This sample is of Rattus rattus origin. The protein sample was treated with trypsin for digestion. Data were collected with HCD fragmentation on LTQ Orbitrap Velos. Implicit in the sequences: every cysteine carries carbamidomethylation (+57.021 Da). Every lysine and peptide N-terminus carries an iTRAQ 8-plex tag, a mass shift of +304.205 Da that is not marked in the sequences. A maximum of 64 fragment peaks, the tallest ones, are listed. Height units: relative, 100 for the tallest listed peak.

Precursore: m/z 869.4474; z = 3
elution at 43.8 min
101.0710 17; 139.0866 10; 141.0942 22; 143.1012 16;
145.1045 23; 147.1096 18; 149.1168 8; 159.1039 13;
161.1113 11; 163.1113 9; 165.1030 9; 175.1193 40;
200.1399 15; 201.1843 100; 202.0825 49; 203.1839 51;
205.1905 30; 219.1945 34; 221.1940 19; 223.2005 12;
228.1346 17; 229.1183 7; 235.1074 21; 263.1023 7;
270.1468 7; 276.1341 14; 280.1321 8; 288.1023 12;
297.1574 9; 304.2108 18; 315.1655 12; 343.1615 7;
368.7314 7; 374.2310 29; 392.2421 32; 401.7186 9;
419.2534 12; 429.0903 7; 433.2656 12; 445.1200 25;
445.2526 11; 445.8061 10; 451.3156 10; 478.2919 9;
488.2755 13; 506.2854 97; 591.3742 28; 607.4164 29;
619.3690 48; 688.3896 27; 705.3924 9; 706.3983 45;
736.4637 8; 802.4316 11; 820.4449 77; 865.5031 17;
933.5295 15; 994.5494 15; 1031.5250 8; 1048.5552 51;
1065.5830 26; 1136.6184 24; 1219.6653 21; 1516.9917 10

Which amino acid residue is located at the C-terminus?
R, that is, arginine.

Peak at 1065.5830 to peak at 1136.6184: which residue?
That is a gap of 71.0354, so it matches alanine (A) (residue mass 71.0371).

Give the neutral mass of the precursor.
2605.320 Da, found by subtracting 1.00728 from the m/z and multiplying the difference by 3.

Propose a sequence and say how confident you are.
SNLSNIDFQM(+15.99)AAEEEKR, secure

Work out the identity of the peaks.
immonium Q 101.07, y1+ 175.12, int NL-CO 200.14, int SN 202.08, int NL 228.13, int ID 229.12, int DF-CO 235.11, int DF 263.10, int FQ 276.13, int NLS-H2O 297.16, y2++ 304.21, int NLS 315.17, int NID 343.16, y3++ 368.73, b1+ 392.24, a2+ 478.29, b2-H2O+ 488.28, b2+ 506.29, a3+ 591.37, y2+ 607.42, b3+ 619.37, b4-H2O+ 688.39, b4+ 706.40, y3+ 736.46, b5-H2O+ 802.43, b5+ 820.44, y4+ 865.50, b6+ 933.53, y5+ 994.55, b7-NH3+ 1031.53, b7+ 1048.56, y6+ 1065.58, y7+ 1136.62, y8-CH4SO+ 1219.67